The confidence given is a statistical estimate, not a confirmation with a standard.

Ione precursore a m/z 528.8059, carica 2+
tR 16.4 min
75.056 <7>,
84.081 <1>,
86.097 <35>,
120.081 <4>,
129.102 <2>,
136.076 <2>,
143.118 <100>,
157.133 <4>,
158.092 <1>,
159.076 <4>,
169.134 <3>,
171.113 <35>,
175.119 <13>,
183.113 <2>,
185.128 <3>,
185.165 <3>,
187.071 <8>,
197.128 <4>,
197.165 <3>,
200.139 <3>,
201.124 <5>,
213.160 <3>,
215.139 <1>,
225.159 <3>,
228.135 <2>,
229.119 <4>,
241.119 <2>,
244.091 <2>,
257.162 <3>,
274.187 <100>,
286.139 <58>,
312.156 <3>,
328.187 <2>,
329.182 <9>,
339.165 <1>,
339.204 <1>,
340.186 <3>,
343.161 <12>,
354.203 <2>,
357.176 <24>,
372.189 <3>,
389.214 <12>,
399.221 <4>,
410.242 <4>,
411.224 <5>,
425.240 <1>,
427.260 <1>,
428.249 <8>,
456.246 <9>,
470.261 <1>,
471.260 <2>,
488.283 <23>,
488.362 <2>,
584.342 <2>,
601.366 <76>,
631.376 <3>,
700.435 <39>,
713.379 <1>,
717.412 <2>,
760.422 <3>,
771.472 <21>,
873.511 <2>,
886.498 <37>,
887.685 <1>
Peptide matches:
* GIDAVLVDVR	99%
Mods: none
Formula: C46H81N13O15
Precursor error: -0.2 ppm
Intensity explained: 87%
Bonds covered: 8 of 9
Precursor neutral mass: 1055.597 Da
Identified fragments: 175.12 (y1), 274.19 (y2), 389.21 (y3), 488.28 (y4), 601.37 (y5), 700.44 (y6), 771.47 (y7), 886.50 (y8), 171.11 (b2), 286.14 (b3), 357.18 (b4), 456.25 (b5), 158.09 (y1-17), 257.16 (y2-17), 372.19 (y3-17), 471.26 (y4-17), 584.34 (y5-17), 339.17 (b4-18), 143.12 (a2), 329.18 (a4), 428.25 (a5), 159.08 (internal DA-28), 185.17 (internal VL-28), 187.07 (internal DA), 201.12 (internal ID-28), 213.16 (internal VL), 229.12 (internal ID), 328.19 (internal LVD), 399.22 (internal IDAV), 86.10 (L/I immonium)

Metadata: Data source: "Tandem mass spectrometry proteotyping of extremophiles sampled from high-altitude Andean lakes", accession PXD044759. The peptides result from digestion with trypsin. MS instrument: Q Exactive HF.